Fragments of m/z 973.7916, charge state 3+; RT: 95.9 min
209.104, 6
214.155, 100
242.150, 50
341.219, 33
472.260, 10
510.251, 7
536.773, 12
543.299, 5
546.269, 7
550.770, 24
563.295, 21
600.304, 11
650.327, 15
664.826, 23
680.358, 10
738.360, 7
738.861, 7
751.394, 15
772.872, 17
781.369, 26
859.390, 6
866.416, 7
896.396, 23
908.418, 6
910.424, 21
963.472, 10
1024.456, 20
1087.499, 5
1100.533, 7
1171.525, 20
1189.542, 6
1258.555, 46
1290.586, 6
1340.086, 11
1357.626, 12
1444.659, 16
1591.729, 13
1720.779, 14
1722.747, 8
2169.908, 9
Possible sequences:
1. (+57.02)-AIVMAHAPDHVEFSVSFQDMSPQYR (leaning, 75%)
Measured neutral mass: 2918.353 Da
Fragment ions:
209.104 int(AH)
214.155 a2
242.150 b2
341.219 b3
472.260 b4
543.299 b5
546.269 y4-17
550.770 b10^2
563.295 y4
600.304 b11^2
650.327 y5
664.826 b12^2
680.358 b6
738.360 b13^2
738.861 b13^2 13C
751.394 b7
772.872 b14-18^2
781.369 y6
896.396 y7
910.424 y15^2
963.472 b9
1024.456 y8
1100.533 b10
1171.525 y9
1258.555 y10
1357.626 y11
1444.659 y12
1591.729 y13
1720.779 y14

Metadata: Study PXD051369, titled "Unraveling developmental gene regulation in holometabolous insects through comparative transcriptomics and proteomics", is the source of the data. The sample was obtained from Bombyx mori. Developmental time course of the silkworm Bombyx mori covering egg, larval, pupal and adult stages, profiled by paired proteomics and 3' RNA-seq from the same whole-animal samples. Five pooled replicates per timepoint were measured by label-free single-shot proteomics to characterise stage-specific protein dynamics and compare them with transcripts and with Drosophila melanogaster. Sample details: material: whole animal; time: egg, freshly laid (white); stage: egg. The peptides result from digestion with trypsin. Instrument: Orbitrap Exploris 480, HCD.